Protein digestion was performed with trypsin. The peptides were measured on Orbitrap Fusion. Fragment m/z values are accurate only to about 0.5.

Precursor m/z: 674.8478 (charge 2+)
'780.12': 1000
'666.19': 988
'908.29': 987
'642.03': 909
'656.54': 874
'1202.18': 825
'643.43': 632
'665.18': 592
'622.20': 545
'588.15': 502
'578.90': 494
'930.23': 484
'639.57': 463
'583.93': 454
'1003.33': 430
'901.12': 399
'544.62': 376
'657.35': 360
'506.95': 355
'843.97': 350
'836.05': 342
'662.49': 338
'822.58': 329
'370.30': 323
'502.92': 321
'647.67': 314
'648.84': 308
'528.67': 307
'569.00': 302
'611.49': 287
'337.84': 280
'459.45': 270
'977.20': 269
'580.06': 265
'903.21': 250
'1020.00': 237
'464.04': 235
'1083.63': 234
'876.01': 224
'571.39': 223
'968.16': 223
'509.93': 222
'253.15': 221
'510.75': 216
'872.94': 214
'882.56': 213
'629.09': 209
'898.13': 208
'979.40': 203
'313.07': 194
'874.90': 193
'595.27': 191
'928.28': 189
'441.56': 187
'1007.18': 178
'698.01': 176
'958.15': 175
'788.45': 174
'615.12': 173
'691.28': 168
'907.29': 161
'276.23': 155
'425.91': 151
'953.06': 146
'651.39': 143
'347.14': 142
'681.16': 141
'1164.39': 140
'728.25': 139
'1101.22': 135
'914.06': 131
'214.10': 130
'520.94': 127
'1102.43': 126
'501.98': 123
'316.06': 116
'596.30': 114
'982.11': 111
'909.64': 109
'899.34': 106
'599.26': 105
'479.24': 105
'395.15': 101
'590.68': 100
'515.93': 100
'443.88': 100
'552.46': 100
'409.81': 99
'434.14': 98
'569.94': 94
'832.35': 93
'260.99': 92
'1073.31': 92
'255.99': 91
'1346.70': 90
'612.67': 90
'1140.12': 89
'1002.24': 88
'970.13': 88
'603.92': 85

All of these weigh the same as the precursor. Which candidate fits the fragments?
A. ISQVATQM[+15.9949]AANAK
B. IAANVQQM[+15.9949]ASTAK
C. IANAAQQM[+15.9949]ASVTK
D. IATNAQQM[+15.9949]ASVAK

C; IANAAQQM[+15.9949]ASVTK.

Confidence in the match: 99%
Ion assignments:
y7	780.12
y8	908.29
b12	1202.18
b6	569.00
b9-NH3	898.13
y9	979.40
y3	347.14
y11	1164.39
b11	1101.22
y4	434.14
b6 isotope	569.94
b10	1002.24